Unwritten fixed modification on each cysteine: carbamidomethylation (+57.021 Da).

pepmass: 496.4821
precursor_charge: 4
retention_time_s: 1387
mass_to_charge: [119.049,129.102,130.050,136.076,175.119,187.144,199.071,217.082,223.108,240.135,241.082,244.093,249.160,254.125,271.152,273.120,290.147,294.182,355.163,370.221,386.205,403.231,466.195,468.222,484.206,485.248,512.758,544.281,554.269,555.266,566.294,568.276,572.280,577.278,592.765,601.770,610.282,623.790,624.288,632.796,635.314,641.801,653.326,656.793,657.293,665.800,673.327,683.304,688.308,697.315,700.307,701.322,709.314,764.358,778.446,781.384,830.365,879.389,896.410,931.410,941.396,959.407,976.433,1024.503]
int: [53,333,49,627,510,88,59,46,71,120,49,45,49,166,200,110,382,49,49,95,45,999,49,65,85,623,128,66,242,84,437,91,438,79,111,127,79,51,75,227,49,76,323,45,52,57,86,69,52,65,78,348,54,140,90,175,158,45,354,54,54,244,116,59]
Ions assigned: 175.119 (y(1)), 290.147 (y(2)), 403.231 (y(3)), 566.294 (y(4)), 653.326 (y(5)), 781.384 (y(6)), 896.410 (y(7)), 1024.503 (y(8)), 512.758 (y(8)++), 577.278 (y(9)++), 641.801 (y(10)++), 271.152 (b(2)), 370.221 (b(3)), 485.248 (b(4)), 572.280 (b(5)), 701.322 (b(6)), 830.365 (b(7)), 959.407 (b(8)), 601.770 (b(10)++), 665.800 (b(11)++), 709.314 (b(12)++), 273.120 (y(2)-NH3), 386.205 (y(3)-NH3), 635.314 (y(5)-H2O), 764.358 (y(6)-NH3), 879.389 (y(7)-NH3), 568.276 (y(9)-H2O++), 632.796 (y(10)-H2O++), 697.315 (y(11)-H2O++), 254.125 (b(2)-NH3), 468.222 (b(4)-NH3), 554.269 (b(5)-H2O), 941.396 (b(8)-H2O), 592.765 (b(10)-H2O++), 656.793 (b(11)-H2O++), 700.307 (b(12)-H2O++), 544.281 (a(5)), 673.327 (a(6)), 931.410 (a(8)), 199.071 (internal SE-H2O), 217.082 (internal SE), 244.093 (internal DQ), 136.076 (Y immonium), 657.293 (b(11)-H2O++ isotope)
Leading candidate: NRVDSEEEKDQSYIDR - 99%
Modifications: none | Calculated monoisotopic mass: 1981.8977 Da | Matched intensity: 84% | From protein: Acetyl-coenzyme A carboxylase carboxyl transferase subunit beta, chloroplastic (accD, P18823) | Protein's organism: Pisum sativum | Neutral mass: 1981.899 Da

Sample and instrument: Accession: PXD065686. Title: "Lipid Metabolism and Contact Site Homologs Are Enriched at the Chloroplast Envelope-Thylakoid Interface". The sample was obtained from Lathyrus oleraceus. The sample: material: chloroplast membrane fraction; extract: sucrose gradient membrane fraction, in-gel tryptic digest. enzyme=trypsin. Tandem mass spectra were obtained on Orbitrap Eclipse.